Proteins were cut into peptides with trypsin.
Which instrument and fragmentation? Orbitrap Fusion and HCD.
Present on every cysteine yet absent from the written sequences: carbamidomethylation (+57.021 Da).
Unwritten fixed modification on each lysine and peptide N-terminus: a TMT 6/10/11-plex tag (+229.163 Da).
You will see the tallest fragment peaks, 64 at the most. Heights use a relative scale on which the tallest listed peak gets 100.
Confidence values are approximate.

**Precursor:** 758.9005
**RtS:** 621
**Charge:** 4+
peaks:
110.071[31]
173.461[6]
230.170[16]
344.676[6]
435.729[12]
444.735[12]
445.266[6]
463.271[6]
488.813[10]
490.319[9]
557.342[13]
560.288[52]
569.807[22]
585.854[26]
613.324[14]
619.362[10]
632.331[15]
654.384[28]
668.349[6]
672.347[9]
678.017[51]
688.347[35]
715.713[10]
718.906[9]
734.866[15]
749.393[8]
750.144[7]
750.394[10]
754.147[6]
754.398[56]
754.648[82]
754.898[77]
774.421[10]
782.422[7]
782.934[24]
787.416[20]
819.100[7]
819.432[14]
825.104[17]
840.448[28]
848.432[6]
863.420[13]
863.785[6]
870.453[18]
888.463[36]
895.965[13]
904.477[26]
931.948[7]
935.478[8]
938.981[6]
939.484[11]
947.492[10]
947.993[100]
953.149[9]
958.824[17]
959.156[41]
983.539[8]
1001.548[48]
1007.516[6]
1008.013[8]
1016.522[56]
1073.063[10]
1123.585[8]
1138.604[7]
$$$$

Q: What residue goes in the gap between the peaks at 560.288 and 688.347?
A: The observed gap, 128.059, agrees with the residue mass of glutamine (Q), 128.059.

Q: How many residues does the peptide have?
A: Residues: 20.

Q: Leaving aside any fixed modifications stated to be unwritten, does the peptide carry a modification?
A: Yes, the peptide bears deamidation on N3.

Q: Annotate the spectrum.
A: 490.319 -> y2 +NK; 619.362 -> y3 +E; 488.813 -> y4^2 +K; 557.342 -> y5^2 +H; 585.854 -> y6^2 +G; 654.384 -> y7^2 +H; 718.906 -> y8^2 +E; 782.934 -> y9^2 +Q; 840.448 -> y10^2 +D; 904.477 -> y11^2 +Q; 947.993 -> y12^2 +S; 632.331 -> y12^3; 1016.522 -> y13^2 +H; 678.017 -> y13^3; 1073.063 -> y14^2 +I; 715.713 -> y14^3; 1123.585 -> y15^2 +T; 749.393 -> y15^3; 782.422 -> y16^3 +V; 825.104 -> y17^3 +Q; 445.266 -> b2 +SQ; 560.288 -> b3 +N[Deamidated]; 688.347 -> b4 +Q; 787.416 -> b5 +V; 888.463 -> b6 +T; 1001.548 -> b7 +I; 1138.604 -> b8 +H; 569.807 -> b8^2; 613.324 -> b9^2 +S; 734.866 -> b11^2 +QD; 863.420 -> b13^2 +QE; 931.948 -> b14^2 +H; 848.432 -> b18^3; 774.421 -> y9-NH3^2; 895.965 -> y11-NH3^2; 938.981 -> y12-H2O^2; 939.484 -> y12-NH3^2; 1007.516 -> y13-H2O^2; 1008.013 -> y13-NH3^2; 870.453 -> b6-H2O; 983.539 -> b7-H2O; 668.349 -> b10-H2O^2; 754.398 -> prec-H2O^4; 754.648 -> prec-NH3^4; 110.071 -> Imm-H; 230.170 -> cleaved tag; 754.898 -> prec-NH3^4 iso1

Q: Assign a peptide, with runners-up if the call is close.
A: SQN[Deamidated]QVTIHSQDQEHGHKENK, 95%

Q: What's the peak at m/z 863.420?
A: What appears at m/z 863.420 is b13^2, namely the first 13 residues (SQNQVTIHSQDQE), charge 2+.

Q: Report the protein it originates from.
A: Semenogelin-2 (SEMG2, Q02383), residues 326 to 345.

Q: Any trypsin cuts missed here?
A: 1 (after K17).

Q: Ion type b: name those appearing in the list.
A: b2, b3, b4, b5, b6, b7, b8, b9, b11, b13, b14 and b18.